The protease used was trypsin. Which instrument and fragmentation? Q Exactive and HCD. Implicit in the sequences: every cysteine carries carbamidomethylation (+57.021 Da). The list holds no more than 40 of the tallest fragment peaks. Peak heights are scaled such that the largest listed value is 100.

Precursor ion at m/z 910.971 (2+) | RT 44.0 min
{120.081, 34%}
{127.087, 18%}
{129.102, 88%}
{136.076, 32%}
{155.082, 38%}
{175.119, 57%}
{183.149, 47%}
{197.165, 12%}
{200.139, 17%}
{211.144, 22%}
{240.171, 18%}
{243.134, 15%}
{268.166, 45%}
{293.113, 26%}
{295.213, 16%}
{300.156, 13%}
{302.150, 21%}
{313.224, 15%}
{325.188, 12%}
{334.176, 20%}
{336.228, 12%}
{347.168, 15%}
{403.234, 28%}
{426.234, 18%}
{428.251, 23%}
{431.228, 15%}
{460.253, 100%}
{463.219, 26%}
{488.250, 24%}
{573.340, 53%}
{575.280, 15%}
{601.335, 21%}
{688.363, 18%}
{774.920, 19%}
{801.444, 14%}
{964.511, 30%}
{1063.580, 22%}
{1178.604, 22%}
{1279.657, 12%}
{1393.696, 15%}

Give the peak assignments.
175.119	y1
347.168	y3
460.253	y4
575.280	y5
688.363	y6
801.444	y7
964.511	y8
1063.580	y9
1178.604	y10
1279.657	y11
1393.696	y12
200.139	b2
313.224	b3
428.251	b4
295.213	b3-H2O
300.156	int(ALD)
136.076	imm. Y

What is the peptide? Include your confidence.
KALDNTDVYILDLGDR [confident]